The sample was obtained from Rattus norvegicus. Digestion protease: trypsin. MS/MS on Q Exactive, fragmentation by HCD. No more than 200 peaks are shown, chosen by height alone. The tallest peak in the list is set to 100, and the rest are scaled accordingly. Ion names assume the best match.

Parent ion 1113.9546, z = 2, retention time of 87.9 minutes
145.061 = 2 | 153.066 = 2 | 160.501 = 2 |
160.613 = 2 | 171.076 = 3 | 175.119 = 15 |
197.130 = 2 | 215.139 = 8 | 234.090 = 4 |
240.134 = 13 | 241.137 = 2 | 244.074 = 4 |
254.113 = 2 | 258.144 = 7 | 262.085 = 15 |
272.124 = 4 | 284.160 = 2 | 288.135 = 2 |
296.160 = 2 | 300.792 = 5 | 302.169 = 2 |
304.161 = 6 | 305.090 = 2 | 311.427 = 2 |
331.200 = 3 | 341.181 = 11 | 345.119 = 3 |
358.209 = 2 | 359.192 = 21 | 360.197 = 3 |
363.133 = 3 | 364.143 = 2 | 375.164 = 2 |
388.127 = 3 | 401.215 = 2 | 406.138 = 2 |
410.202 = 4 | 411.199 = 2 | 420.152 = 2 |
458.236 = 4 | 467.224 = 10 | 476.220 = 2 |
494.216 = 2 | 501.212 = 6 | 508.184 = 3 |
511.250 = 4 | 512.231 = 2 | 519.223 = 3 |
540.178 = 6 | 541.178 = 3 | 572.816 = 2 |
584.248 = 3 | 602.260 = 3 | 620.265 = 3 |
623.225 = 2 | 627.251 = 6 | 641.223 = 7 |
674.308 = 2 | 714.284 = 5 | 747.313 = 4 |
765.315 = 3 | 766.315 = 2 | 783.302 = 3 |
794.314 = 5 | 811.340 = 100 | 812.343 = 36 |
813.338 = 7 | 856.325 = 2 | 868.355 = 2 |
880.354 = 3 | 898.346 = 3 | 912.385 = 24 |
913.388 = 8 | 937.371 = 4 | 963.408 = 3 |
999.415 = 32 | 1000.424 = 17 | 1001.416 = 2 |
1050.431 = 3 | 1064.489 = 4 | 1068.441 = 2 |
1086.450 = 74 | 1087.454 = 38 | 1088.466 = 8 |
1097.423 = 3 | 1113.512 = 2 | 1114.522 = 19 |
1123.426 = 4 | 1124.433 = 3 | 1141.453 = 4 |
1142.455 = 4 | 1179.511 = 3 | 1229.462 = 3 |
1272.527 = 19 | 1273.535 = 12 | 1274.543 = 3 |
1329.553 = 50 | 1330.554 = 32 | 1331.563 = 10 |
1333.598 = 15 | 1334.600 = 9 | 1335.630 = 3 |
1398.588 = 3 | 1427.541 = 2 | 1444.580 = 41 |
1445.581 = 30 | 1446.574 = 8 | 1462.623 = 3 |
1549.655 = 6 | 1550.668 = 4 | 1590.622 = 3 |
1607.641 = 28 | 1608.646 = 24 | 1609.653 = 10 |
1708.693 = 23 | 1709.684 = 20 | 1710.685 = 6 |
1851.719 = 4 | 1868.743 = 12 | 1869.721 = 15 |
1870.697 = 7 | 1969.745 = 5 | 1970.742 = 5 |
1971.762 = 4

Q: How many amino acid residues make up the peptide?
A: 19 residues.

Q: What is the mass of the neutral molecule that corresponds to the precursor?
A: 2225.895 Da, where the mass equals 2 times (m/z − 1.00728).

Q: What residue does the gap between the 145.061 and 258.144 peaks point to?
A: The peaks are 113.083 apart, matching leucine or isoleucine (L/I) with residue mass 113.084.

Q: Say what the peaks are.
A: 175.119 [y(1) +R], 304.161 [y(2) +E], 467.224 [y(3) +Y], 627.251 [y(4) +C[+57.0215]], 714.284 [y(5) +S], 811.340 [y(6) +P], 912.385 [y(7) +T], 999.415 [y(8) +S], 1086.450 [y(9) +S], 1272.527 [y(10) +W], 1329.553 [y(11) +G], 1444.580 [y(12) +D], 1607.641 [y(13) +Y], 1708.693 [y(14) +T], 1868.743 [y(15) +C[+57.0215]], 1969.745 [y(16) +T], 145.061 [b(2) +GS], 258.144 [b(3) +I], 359.192 [b(4) +T], 519.223 [b(5) +C[+57.0215]], 620.265 [b(6) +T], 1141.453 [b(10)], 794.314 [y(6)-NH3], 1068.441 [y(9)-H2O], 1427.541 [y(12)-NH3], 1590.622 [y(13)-NH3], 240.134 [b(3)-H2O], 341.181 [b(4)-H2O], 501.212 [b(5)-H2O], 602.260 [b(6)-H2O], 765.315 [b(7)-H2O], 880.354 [b(8)-H2O], 937.371 [b(9)-H2O], 331.200 [a(4)], 197.130 [int IT-H2O], 215.139 [int IT], 234.090 [int TC[+57.0215]-CO], 244.074 [int TC[+57.0215]-H2O], 262.085 [int TC[+57.0215]], 284.160 [int SIT-H2O], 302.169 [int SIT], 363.133 [int TC[+57.0215]T], 476.220 [int ITC[+57.0215]T], 508.184 [int PSC[+57.0215]Y], 540.178 [int C[+57.0215]TYD], 241.137 [b(3)-H2O iso1], 360.197 [b(4) iso1], 541.178 [int C[+57.0215]TYD iso1], 766.315 [b(7)-H2O iso1], 812.343 [y(6) iso1], 913.388 [y(7) iso1], 1000.424 [y(8) iso1], 1087.454 [y(9) iso1], 1088.466 [y(9) iso2], 1142.455 [b(10) iso1], 1273.535 [y(10) iso1], 1274.543 [y(10) iso2], 1330.554 [y(11) iso1], 1331.563 [y(11) iso2], 1445.581 [y(12) iso1], 1446.574 [y(12) iso2], 1608.646 [y(13) iso1], 1609.653 [y(13) iso2], 1709.684 [y(14) iso1], 1710.685 [y(14) iso2], 1970.742 [y(16) iso1]

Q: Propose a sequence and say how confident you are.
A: GSITC[+57.0215]TYDGWSSTPSC[+57.0215]YER (prob. 0.99)

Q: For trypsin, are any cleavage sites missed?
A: No site was missed.

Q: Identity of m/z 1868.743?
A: m/z: 1868.743 | Ion: y(15) | Description: the last 15 residues (CTYDGWSSTPSCYER), charge 1+

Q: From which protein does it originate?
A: Complement factor H (Cfh, Q91YB6), residues 549 to 567.

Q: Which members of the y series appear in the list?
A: y1, y2, y3, y4, y5, y6, y7, y8, y9, y10, y11, y12, y13, y14, y15 and y16.